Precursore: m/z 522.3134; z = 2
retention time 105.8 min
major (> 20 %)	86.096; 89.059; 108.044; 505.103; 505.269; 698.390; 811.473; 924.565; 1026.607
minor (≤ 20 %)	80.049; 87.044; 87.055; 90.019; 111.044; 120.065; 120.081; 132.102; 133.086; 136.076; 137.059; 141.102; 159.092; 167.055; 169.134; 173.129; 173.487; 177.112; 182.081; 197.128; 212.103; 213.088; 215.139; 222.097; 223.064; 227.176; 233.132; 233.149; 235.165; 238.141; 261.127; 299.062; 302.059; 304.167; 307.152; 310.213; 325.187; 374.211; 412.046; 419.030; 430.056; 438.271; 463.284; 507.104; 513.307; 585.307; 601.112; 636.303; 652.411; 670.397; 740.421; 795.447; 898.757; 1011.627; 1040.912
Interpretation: M[+15.9949]LLPNILLT
Reliability: near certain, 99%
Modifications: oxidation on M1
Elemental formula: C48H86N10O13S
Theoretical neutral mass: 1042.6097 Da
Matched intensity: 41%
Cleavages seen: 6 of 8
Protein's organism: Homo sapiens
Observed mass: 1042.612 Da
Order not shown by the fragments: M1-L2, P4-N5
Ions assigned: [(86.096, "immonium L/I"), (87.055, "immonium N"), (120.065, "y1"), (197.128, "b2-CH4SO"), (215.139, "y2-H2O"), (233.132, "a2"), (233.149, "y2"), (261.127, "b2"), (310.213, "b3-CH4SO"), (325.187, "LPN internal"), (374.211, "b3"), (438.271, "LLPN internal"), (513.307, "p-H2O^2"), (585.307, "b5"), (670.397, "a6"), (698.390, "b6"), (811.473, "b7"), (924.565, "b8")]

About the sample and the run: Sampled organism(s): Homo sapiens. Recorded for this sample: run type: fraction series; strain: SK-N-MC expressing HLA-A*02:01; material: cells; health: Ewing sarcoma; treatment: untreated; extract: HLA class I peptides (bb7.2 immunoprecipitation); fraction: 7. Note that the peptides were measured with no protease digestion. Instrument: Orbitrap Fusion.